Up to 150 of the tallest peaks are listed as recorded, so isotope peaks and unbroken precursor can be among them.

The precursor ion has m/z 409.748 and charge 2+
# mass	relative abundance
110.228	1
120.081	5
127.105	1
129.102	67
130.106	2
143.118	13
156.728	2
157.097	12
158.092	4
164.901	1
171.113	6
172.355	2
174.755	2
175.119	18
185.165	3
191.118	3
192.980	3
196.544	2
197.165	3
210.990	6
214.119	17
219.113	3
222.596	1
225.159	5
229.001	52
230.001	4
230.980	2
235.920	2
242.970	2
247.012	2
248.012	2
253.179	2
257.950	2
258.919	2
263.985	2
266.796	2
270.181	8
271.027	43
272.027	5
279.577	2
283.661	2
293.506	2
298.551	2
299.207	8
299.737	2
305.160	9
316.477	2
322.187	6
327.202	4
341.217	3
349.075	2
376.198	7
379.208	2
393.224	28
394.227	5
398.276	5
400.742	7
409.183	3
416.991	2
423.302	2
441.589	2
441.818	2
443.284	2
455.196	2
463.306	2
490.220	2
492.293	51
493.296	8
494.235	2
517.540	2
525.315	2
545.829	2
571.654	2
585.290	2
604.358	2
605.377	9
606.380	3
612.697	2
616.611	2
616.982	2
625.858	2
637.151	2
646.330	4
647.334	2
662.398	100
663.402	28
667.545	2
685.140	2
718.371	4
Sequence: GVGLVAFR (99%)
Mods: none
Calculated mass: 817.4810 Da
Backbone bonds with an ion: 6 of 7
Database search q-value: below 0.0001
Source protein: amidophosphoribosyltransferase (CHLRE_05g234638v5, A0A2K3DSL4)
Taxon: Chlamydomonas reinhardtii
Fragment annotation:
imm F	120.081
a2	129.102
a2 13C	130.106
GL-CO internal	143.118
b2	157.097
y1-NH3	158.092
GL internal	171.113
y1	175.119
AF-CO internal	191.118
b3	214.119
AF internal	219.113
VGL internal	270.181
a4	299.207
y2-NH3	305.160
y2	322.187
b4	327.202
GLVA internal	341.217
y3-NH3	376.198
y3	393.224
y3 13C	394.227
precursor-H2O++	400.742
y4	492.293
y4 13C	493.296
y5	605.377
y5 13C	606.380
y6	662.398
y6 13C	663.402

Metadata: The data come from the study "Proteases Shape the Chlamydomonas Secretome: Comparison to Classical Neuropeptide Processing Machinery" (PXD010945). Source organism: Chlamydomonas reinhardtii. Protein digestion was performed with trypsin. The peptides were measured on Orbitrap Fusion.